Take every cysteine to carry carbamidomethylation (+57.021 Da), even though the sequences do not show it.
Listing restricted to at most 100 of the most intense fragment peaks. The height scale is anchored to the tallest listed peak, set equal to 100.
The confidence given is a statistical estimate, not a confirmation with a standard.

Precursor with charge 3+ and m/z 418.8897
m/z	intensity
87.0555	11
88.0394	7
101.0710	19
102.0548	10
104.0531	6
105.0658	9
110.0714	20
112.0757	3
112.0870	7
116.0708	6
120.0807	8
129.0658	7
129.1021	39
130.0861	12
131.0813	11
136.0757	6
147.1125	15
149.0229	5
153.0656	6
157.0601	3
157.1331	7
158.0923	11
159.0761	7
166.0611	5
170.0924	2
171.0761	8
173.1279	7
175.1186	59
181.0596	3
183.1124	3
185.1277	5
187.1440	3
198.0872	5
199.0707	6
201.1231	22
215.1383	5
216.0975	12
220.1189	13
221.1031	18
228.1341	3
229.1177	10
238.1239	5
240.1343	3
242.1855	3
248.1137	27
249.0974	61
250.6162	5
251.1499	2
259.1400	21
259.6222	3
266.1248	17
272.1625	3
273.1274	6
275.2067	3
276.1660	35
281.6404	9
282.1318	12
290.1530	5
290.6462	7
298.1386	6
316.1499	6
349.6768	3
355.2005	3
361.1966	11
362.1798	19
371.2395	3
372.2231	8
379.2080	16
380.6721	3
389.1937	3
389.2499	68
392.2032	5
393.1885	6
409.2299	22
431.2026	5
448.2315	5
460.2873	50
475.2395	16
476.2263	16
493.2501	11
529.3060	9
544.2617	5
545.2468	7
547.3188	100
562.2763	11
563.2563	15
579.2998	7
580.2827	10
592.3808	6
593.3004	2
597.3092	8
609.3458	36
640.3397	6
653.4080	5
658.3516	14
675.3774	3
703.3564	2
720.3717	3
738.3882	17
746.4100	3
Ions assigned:
- 175.1186: y1 +R
- 276.1660: y2 +T
- 389.2499: y3 +L
- 460.2873: y4 +A
- 547.3188: y5 +S
- 675.3774: y6 +Q
- 266.1248: b2 +QH
- 379.2080: b3 +L
- 493.2501: b4 +N
- 580.2827: b5 +S
- 290.6462: b5^2
- 158.0923: y1-NH3
- 259.1400: y2-NH3
- 371.2395: y3-H2O
- 372.2231: y3-NH3
- 529.3060: y5-H2O
- 658.3516: y6-NH3
- 248.1137: b2-H2O
- 249.0974: b2-NH3
- 361.1966: b3-H2O
- 362.1798: b3-NH3
- 475.2395: b4-H2O
- 476.2263: b4-NH3
- 238.1239: b4-H2O^2
- 562.2763: b5-H2O
- 563.2563: b5-NH3
- 281.6404: b5-H2O^2
- 282.1318: b5-NH3^2
- 101.0710: a1
- 131.0813: SA-CO internal
- 157.1331: AL-CO internal
- 159.0761: SA internal
- 185.1277: AL internal
- 187.1440: LT-CO internal
- 198.0872: SQ-H2O internal
- 215.1383: LT internal
- 216.0975: SQ internal
- 228.1341: LN internal
- 251.1499: HL internal
- 272.1625: SAL internal
- 87.0555: Imm-N
- 110.0714: Imm-H
- 112.0870: Imm-R-NH3
Candidates, best first:
1. QHLNSQSALTR, probability 99%
Molecular formula: C51H87N19O18; Share of listed intensity explained: 64%; Cleavages seen: 9 of 10; Protein: CAND1 (MEDL_44298, A0A8S3TDR3); Species: Mytilus edulis; Residues whose order the peaks leave open: Q1-H2

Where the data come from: This one is from Mytilus edulis. Experimental condition: material: digestive gland mitochondria; extract: phosphoprotein enrichment; treatment: hypoxia-reoxygenation (10 min anoxia, 15 min reoxygenation). Digestion was done with trypsin. Measured on Q Exactive.